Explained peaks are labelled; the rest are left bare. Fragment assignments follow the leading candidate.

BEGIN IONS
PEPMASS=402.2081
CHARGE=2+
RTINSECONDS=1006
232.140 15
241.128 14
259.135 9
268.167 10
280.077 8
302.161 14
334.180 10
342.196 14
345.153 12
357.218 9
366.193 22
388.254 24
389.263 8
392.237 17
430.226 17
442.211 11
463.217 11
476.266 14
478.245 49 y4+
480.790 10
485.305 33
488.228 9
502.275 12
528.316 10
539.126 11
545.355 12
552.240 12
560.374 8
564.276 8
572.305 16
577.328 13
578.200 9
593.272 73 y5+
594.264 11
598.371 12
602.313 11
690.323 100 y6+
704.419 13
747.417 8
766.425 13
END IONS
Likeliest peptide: IPDMATR, probability 90%
Mods: none
Elemental formula: C33H58N10O11S
Theoretical neutral mass: 802.4007 Da
Matched intensity: 32%
Bonds covered: 3 of 6
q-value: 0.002
From protein: Bifunctional protein PutA (BruAb2_0509, Q578K6)
Protein positions: 106-112
Taxon: Brucella abortus
Precursor neutral mass: 802.402 Da

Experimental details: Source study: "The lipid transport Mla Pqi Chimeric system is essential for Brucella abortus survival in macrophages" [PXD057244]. Material from Brucella abortus was analysed. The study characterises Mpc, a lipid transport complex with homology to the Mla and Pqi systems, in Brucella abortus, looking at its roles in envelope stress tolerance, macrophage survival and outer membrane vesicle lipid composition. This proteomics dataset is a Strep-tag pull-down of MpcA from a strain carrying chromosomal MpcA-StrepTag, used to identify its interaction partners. Sample details: material: cell lysate; extract: Strep-tag affinity pull-down of MpcA (MagStrep XT beads). The sample was digested using trypsin. The instrument in this experiment was timsTOF Pro.